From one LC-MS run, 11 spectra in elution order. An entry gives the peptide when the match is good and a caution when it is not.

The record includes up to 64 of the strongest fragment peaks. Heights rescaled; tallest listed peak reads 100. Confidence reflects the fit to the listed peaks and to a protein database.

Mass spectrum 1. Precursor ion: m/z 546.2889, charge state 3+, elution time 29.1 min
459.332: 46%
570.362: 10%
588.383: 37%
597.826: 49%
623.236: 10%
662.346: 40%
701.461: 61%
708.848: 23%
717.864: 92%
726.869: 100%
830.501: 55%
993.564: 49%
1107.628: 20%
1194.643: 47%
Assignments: y12^2+ 726.869; y12-H2O^2+ 717.864; y6 701.461; y7 830.501; y8 993.564; y10^2+ 597.826; y10 1194.643; y4 459.332; y11^2+ 662.346; y5 588.383; y5-H2O 570.362
Assignment: ALEESNYELEGK[Methyl]IK
Confidence in the match: 0.75
Could also be: ALEESNYELEGKIK[Methyl] - 0.05; another sequence or form - 0.20
These differ only in where the modification sits.

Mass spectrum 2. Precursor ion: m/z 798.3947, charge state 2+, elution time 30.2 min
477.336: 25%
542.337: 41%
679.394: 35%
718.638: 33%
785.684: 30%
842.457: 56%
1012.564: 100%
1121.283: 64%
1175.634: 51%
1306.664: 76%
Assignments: y10 1012.564; y12 1306.664; y8 842.457; y11 1175.634; y6 542.337; y7 679.394
Assignment: M[Oxidation]AAMYAVYHGPAGLK
Confidence in the match: 0.75
Could also be: MAAM[Oxidation]YAVYHGPAGLK - 0.15
These differ only in where the modification sits.

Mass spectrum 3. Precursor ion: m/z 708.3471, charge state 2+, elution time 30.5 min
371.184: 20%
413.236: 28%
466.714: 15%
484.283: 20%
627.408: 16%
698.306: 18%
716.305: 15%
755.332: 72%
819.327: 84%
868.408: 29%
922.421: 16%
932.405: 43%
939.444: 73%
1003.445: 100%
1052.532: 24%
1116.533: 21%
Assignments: y8 1003.445; y6 819.327; y8-CH4SO 939.444; y6-CH4SO 755.332; y7 932.405; y7-CH4SO 868.408; b4 413.236; y9-CH4SO 1052.532; y9 1116.533; b5 484.283; y5-CH4SO 698.306; y7^2+ 466.714
Assignment: DALIALGC[Carbamidomethyl]M[Oxidation]E[Methyl]HR
Confidence in the match: 0.30
Could also be: another sequence or form - 0.70

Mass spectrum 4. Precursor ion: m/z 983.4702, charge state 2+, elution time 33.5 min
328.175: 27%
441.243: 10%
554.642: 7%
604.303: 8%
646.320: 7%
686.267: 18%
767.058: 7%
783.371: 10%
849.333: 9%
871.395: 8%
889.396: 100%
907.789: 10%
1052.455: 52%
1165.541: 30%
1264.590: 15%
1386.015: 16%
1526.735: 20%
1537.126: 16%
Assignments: y9 889.396; y10 1052.455; y11 1165.541; y12 1264.590; b7-H2O 783.371; b4 441.243; y9-H2O 871.395
Assignment: AQQIC[Carbamidomethyl]TVLYPGDATEN[Deamidated]GK
Confidence in the match: 0.75
Could also be: another sequence or form - 0.25

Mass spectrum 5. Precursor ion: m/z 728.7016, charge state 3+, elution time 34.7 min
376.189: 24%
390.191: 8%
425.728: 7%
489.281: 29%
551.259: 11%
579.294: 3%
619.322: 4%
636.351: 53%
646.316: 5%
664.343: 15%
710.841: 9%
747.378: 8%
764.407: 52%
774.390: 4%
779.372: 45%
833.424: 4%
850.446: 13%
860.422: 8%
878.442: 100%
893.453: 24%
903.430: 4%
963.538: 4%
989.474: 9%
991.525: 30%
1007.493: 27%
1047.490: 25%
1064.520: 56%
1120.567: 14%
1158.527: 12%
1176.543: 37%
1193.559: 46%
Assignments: y7 764.407; y18^2+ 1007.493; y8 893.453; b11-H2O 1120.567; b13^2+ 710.841; y7-NH3 747.378; b12^2+ 646.316
Assignment: IGNNEPSELAIH[Oxidation]ENAYGLAR
Confidence in the match: 0.20
Could also be: IGNNEP[Oxidation]SELAIHENAYGLAR - 0.15; another sequence or form - 0.65
These differ only in where the modification sits.

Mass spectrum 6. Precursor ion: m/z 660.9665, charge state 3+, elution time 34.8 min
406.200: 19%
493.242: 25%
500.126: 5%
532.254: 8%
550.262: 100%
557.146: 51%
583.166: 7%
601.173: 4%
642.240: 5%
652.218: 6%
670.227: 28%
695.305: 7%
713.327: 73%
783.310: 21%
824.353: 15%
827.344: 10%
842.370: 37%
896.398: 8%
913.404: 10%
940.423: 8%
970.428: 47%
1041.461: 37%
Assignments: y6 550.262; y7 713.327; y10 970.428; y11 1041.461; y8 842.370; y5 493.242; y4 406.200; y8-H2O 824.353; y9 913.404; b8 827.344; y6-H2O 532.254; b9 940.423; y9-NH3 896.398; y7-H2O 695.305; b6-H2O 583.166; b5 500.126; b6 601.173
Assignment: SSGEDTIILAGAEYGSGSSR with an aluminium ion in place of three protons (+23.958 Da); the site is not settled
Confidence in the match: 0.90

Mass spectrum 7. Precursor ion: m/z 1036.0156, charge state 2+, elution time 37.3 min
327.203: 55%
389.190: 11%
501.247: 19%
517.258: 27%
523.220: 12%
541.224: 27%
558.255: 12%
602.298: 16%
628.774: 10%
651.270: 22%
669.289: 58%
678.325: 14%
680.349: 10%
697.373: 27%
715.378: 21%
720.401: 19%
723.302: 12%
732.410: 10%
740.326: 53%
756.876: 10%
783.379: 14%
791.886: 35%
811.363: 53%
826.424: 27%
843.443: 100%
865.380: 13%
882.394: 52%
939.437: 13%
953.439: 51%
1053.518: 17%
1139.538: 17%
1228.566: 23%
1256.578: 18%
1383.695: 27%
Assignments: b7 843.443; b3 327.203; b7-NH3 826.424; b6-H2O 697.373; internal PANEE 541.224; y13 1228.566; b6 715.378; b4 501.247; b5 602.298
Assignment: NLVC[Propionamide]TLQPANEEQAAAAVSA
Confidence in the match: 0.40
Could also be: another sequence or form - 0.60

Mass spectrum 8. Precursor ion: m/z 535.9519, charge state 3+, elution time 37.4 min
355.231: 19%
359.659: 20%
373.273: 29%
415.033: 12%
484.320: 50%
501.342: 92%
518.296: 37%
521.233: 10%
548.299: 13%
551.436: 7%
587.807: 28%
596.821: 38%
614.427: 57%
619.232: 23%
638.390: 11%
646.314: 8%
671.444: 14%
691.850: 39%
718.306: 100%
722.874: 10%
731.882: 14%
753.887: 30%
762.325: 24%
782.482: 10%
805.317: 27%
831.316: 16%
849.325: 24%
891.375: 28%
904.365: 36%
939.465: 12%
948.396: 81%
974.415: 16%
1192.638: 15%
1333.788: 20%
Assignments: y4 501.342; y5 614.427; y4-NH3 484.320; y13^2+ 753.887; b8 891.375; b7 762.325; b9-H2O 974.415
Assignment: VPEPTVDETIQILK, carrying an aluminium ion in place of three protons (+23.958 Da) at an undetermined site
Confidence in the match: 0.40
Could also be: another sequence or form - 0.60

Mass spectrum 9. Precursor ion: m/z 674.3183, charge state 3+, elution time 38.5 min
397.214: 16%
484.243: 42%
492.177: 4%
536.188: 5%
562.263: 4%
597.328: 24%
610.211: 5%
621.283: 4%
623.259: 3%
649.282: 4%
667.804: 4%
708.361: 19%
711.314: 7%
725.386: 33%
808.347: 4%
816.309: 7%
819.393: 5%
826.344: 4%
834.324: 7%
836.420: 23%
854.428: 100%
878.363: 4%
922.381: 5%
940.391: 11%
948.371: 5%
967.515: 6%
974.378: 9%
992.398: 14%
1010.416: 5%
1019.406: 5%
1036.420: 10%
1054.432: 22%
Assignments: y7 854.428; y4 484.243; y6 725.386; y5 597.328; y7-H2O 836.420; b9 1054.432; y6-NH3 708.361; y3 397.214; b8 940.391; b9-H2O 1036.420; y8 967.515; b8-H2O 922.381; y11^2+ 667.804; b7 826.344
Assignment: ELTTEIDNNIEQISSYK plus an aluminium ion in place of three protons (+23.958 Da), site not determined
Confidence in the match: 0.90

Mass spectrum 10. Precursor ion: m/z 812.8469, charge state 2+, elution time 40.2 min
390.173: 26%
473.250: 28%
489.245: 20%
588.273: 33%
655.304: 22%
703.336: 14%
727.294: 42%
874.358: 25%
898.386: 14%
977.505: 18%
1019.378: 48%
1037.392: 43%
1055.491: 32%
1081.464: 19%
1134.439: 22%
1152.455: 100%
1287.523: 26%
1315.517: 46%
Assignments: b9 1152.455; y7-H2O 1019.378; b10 1315.517; y7 1037.392; b6 727.294; y4 588.273; y3 473.250; a10 1287.523; b3 390.173; b7 874.358; b9-H2O 1134.439; b4 489.245
Assignment: YPEVVDFYDYYK with an aluminium ion in place of three protons (+23.958 Da); the site is not settled
Confidence in the match: 0.85
Could also be: another sequence or form - 0.15

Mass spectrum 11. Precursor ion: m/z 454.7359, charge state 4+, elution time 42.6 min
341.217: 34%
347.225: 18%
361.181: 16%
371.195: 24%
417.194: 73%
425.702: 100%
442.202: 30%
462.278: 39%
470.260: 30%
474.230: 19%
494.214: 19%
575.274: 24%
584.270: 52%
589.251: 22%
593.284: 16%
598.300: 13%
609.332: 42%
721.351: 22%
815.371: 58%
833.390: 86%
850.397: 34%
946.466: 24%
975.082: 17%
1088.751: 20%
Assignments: y5 609.332; b4 341.217; b8 850.397; internal VQEL 470.260; b6-H2O 575.274; b7 721.351; b5 494.214; y3 347.225; b6 593.284
Assignment: LGVAEVQELPFFDTVK and an aluminium ion in place of three protons (+23.958 Da), position not fixed by the fragments
Confidence in the match: 0.40
Could also be: another sequence or form - 0.60

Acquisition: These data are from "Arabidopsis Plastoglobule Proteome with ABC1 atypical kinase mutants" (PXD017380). Organism of origin: Arabidopsis thaliana. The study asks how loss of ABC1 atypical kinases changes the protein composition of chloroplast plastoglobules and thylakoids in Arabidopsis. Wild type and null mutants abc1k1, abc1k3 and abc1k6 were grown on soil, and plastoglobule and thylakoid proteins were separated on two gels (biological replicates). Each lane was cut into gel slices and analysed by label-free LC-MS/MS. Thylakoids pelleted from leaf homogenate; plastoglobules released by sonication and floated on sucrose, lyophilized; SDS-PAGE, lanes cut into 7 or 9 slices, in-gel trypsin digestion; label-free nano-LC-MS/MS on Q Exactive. Sample conditions: strain: Col-0; time: 2.5 weeks growth; medium: soil, 16 hour photoperiod. Enzyme: trypsin. Acquisition was done on Q Exactive.